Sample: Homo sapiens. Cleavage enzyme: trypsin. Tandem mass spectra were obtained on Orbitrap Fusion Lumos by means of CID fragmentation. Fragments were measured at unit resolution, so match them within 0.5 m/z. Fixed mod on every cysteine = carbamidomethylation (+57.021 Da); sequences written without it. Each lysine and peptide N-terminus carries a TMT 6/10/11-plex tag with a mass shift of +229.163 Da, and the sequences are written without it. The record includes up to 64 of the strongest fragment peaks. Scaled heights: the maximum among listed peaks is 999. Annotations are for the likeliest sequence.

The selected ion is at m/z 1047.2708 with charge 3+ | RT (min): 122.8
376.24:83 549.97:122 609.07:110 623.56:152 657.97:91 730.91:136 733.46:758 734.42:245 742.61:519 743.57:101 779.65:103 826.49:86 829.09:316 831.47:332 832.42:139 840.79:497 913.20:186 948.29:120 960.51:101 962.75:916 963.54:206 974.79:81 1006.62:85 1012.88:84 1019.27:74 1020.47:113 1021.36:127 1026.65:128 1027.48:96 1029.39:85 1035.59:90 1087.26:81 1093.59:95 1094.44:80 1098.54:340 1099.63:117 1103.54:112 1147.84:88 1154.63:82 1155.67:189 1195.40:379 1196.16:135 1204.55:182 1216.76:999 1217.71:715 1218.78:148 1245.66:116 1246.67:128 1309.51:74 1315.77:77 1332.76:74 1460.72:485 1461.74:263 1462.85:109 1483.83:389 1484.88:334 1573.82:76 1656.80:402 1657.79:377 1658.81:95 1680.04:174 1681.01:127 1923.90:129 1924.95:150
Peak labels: y9 1216.76 | b16 2+ 962.75 | y4 733.46 | y9 13C 1217.71 | y12 2+ 742.61 | y14 2+ 840.79 | b11 1460.72 | b13 1656.80 | y12 1483.83 | b21-H2O 2+ 1195.40 | b13 13C 1657.79 | b8 1098.54 | y12 13C 1484.88 | b5 831.47 | b13 2+ 829.09 | b11 13C 1461.74 | y4 13C 734.42 | y20 2+ 1155.67 | b15 2+ 913.20 | b21 2+ 1204.55 | y14 1680.04 | b16 13C 1924.95 | b5 13C 832.42 | b11 2+ 730.91 | b16 1923.90 | y14 13C 1681.01 | b8 2+ 549.97 | y16 2+ 948.29 | b8 13C 1099.63 | b9 1245.66 | y7 1020.47 | y9 2+ 609.07 | b12 2+ 779.65 | b20 2+ 1147.84 | y1 376.24 | y10 1315.77 | b23 2+ 1309.51 | b10 1332.76
Putative peptide: EWATNPGLFSQPVPAVPVSSIPLFK, 90%
Modifications: only the fixed ones
Chemical formula: C144[13C]8H233N31[15N]2O38
Theoretical neutral mass: 3138.7523 Da
Mass error: +12.2 ppm
Share of listed intensity explained: 80%
Cleavages seen: 14 of 24
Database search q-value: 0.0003
Protein: NGFI-A-binding protein 2 (NAB2, Q15742)
Residues: 105-129
Precursor neutral mass: 3138.791 Da